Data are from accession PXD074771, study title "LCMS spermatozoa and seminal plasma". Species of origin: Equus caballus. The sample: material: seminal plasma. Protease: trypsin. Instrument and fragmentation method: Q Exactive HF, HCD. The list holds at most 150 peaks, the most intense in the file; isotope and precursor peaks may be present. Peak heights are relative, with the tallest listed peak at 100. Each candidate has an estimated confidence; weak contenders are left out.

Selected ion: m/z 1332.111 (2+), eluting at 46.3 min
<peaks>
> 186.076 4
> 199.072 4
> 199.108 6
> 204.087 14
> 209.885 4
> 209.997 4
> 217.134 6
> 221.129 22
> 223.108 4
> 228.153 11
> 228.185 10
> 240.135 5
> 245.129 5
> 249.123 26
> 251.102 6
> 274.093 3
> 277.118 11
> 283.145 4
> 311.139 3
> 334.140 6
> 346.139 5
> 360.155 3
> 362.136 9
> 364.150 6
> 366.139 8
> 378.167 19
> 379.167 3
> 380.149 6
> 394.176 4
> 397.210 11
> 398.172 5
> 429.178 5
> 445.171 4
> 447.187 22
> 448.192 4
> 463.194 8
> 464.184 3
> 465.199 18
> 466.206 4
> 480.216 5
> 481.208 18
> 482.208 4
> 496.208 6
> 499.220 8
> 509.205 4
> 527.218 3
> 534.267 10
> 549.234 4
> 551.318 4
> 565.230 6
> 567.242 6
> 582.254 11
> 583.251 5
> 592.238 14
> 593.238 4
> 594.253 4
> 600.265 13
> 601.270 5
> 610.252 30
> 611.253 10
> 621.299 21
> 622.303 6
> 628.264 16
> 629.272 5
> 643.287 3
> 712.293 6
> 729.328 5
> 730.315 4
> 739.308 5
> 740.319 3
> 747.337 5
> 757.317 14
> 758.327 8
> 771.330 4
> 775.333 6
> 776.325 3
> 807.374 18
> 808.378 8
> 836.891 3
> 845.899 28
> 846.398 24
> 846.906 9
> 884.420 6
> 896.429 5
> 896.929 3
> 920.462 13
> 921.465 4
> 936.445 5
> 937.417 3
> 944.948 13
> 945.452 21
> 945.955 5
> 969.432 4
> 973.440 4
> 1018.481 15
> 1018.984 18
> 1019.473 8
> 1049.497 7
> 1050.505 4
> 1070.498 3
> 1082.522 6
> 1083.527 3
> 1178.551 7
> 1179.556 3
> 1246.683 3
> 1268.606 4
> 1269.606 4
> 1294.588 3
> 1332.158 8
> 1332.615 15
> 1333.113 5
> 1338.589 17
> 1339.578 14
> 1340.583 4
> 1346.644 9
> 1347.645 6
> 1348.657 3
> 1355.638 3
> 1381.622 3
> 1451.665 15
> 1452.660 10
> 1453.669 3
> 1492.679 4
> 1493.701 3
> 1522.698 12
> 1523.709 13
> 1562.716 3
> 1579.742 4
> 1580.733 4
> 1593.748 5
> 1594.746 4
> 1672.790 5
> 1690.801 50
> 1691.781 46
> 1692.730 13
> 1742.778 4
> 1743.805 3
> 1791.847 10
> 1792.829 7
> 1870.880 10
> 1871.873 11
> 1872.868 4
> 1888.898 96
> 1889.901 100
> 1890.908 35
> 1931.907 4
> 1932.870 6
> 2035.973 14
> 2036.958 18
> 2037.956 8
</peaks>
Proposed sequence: TFESYFPTPAALC(+57.02)EELWSHSYK
Estimated confidence: very strong, 99%
Modified residues: carbamidomethylation on C13
Formula: C124H171N27O37S
Calculated mass: 2662.2050 Da
Bond coverage: 18 of 21
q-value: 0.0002
Observed mass: 2662.207 Da
Order not shown by the fragments: T1-F2, S20-K22
Assigned peaks: y3 at 397.210; y4 at 534.267; y5 at 621.299; y6 at 807.374; y7 at 920.462; y8 at 1049.497; y9 at 1178.551; y10 at 1338.589; y11 at 1451.665; y12 at 1522.698; y13 at 1593.748; y14 at 1690.801; y14++ at 845.899; y15 at 1791.847; y15++ at 896.429; y16 at 1888.898; y16++ at 944.948; y17 at 2035.973; y17++ at 1018.481; b2 at 249.123; b3 at 378.167; b4 at 465.199; b5 at 628.264; b6 at 775.333; b8 at 973.440; b9 at 1070.498; y14-H2O at 1672.790; y14-H2O++ at 836.891; y16-H2O at 1870.880; y16-NH3++ at 936.445; b3-H2O at 360.155; b4-H2O at 447.187; b5-H2O at 610.252; b6-H2O at 757.317; a2 at 221.129; a5 at 600.265; a6 at 747.337; int PT at 199.108; int FP-CO at 217.134; int SY-CO at 223.108; int PAA at 240.135; int FP at 245.129; int SY at 251.102; int FE at 277.118; int YF-CO at 283.145; int YF at 311.139; int FES-H2O at 346.139; int FES at 364.150; int SYF at 398.172; int FESY at 527.218; int PTPAAL at 551.318; b3 isotope at 379.167; b4-H2O isotope at 448.192; b4 isotope at 466.206; a5 isotope at 601.270; b5-H2O isotope at 611.253; y5 isotope at 622.303; b5 isotope at 629.272; b6-H2O isotope at 758.327; y6 isotope at 808.378; y14++ isotope at 846.398; y14++ 2nd isotope at 846.906; y15++ isotope at 896.929; y7 isotope at 921.465; y16++ isotope at 945.452; y16++ 2nd isotope at 945.955; y17++ isotope at 1018.984; y8 isotope at 1050.505; y9 isotope at 1179.556; y11 isotope at 1452.660; y11 2nd isotope at 1453.669; y12 isotope at 1523.709; y13 isotope at 1594.746; y16-H2O isotope at 1871.873; y16-H2O 2nd isotope at 1872.868; y16 isotope at 1889.901; y16 2nd isotope at 1890.908